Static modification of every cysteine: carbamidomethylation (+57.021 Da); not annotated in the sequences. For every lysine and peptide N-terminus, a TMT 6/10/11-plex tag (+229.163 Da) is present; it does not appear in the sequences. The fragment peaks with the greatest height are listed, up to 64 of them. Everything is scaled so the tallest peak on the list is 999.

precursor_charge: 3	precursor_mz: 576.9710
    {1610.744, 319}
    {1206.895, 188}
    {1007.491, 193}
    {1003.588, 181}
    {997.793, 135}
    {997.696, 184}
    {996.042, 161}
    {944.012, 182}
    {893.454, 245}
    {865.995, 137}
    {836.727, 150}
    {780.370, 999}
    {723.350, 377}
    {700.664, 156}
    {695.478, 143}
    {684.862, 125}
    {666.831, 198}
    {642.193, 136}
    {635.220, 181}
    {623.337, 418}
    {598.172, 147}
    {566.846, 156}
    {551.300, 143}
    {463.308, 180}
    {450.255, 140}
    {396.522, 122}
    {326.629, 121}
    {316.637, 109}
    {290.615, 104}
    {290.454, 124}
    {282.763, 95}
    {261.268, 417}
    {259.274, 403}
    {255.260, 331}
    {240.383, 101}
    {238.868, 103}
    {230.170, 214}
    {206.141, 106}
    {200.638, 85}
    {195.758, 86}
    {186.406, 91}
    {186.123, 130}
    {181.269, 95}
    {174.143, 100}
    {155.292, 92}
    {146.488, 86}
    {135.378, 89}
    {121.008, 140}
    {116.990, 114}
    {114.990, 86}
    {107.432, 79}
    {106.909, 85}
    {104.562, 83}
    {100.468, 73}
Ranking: {"GYTGDGINVCSK": 0.99}
Mass error: -0.4 ppm; Intensity explained: 31%; Backbone bonds with an ion: 8 of 11; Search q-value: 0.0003; Measured neutral mass: 1727.891 Da; Residues whose order the peaks leave open: G1-Y2, G4-D5, S11-K12
Annotation:
y2+	463.308
y3+	623.337
b2+	450.255
b3+	551.300
b5+	723.350
b6+	780.370
b7+	893.454
b8+	1007.491
intact tag	230.170

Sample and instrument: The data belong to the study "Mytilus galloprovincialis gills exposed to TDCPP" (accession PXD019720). The sample derives from Mytilus galloprovincialis. Experimental condition: run type: fraction series; material: gills; mixed conditions: control, solvent control (acetone) and TDCPP 10 µg/L at 7 and 28 days; extract: high pH reversed-phase peptide fraction; fraction: fraction 4. Proteolytic enzyme: trypsin. Measurements were performed with LTQ Orbitrap Elite as the instrument.